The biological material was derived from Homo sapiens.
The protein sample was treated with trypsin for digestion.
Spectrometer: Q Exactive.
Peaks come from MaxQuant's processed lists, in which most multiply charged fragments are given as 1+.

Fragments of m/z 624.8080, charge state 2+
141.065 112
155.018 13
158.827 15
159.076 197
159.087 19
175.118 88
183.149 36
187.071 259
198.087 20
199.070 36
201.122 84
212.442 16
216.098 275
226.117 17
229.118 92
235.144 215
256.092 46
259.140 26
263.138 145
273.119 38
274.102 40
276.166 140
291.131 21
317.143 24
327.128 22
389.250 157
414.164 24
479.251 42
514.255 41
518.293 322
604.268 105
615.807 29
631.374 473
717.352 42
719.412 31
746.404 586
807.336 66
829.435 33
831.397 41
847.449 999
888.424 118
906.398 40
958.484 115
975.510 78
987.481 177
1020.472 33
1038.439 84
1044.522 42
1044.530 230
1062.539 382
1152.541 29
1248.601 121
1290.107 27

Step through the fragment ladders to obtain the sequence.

A precursor at m/z 624.8080 with charge 2+ means a neutral mass of 1247.601 Da.

y ladder, starting at 19.018 for water plus a proton, read from the C-terminus:
y1 175.118: +156.100 = R
y2 276.166: +101.048 = T
y3 389.250: +113.084 = L/I
y4 518.293: +129.043 = E
y5 631.374: +113.081 = L/I
y6 746.404: +115.030 = D
y7 847.449: +101.045 = T
y8 975.510: +128.061 = Q
y9 1062.539: +87.029 = S
From the end of the y ladder to the whole peptide (MH+): 186.07 = a mass that would fit W, or A + D, or E + G

b series from the N-terminal end, starting value H+ (1.007):
b(n) 187.071: +186.064 = a mass that would fit W, or A + D, or E + G
b(n) 274.102: +87.031 = S

The steps fix <gap 186.064>SQTDLELTR, where a mass stands for residues that they leave open. L stands for leucine or isoleucine, which have the same mass.

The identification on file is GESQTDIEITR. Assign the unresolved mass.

186.064 Da is GE, whose residues add up to 186.064.
Its calculated mass is 1247.599 Da, and the precursor gives 1247.601.

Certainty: 0.99
Labelled peaks: 159.08 -> a2; 175.12 -> y1; 187.07 -> b2; 198.09 -> internal SQ-H2O; 201.12 -> internal DI-CO; 216.10 -> internal SQ; 229.12 -> internal DI; 256.09 -> b3-H2O; 259.14 -> y2-NH3; 274.10 -> b3; 276.17 -> y2; 317.14 -> internal SQT; 389.25 -> y3; 479.25 -> y8-H2O^2+; 518.29 -> y4; 631.37 -> y5; 746.40 -> y6; 829.44 -> y7-H2O; 847.45 -> y7; 958.48 -> y8-NH3; 975.51 -> y8; 1044.53 -> y9-H2O; 1062.54 -> y9; 1248.60 -> parent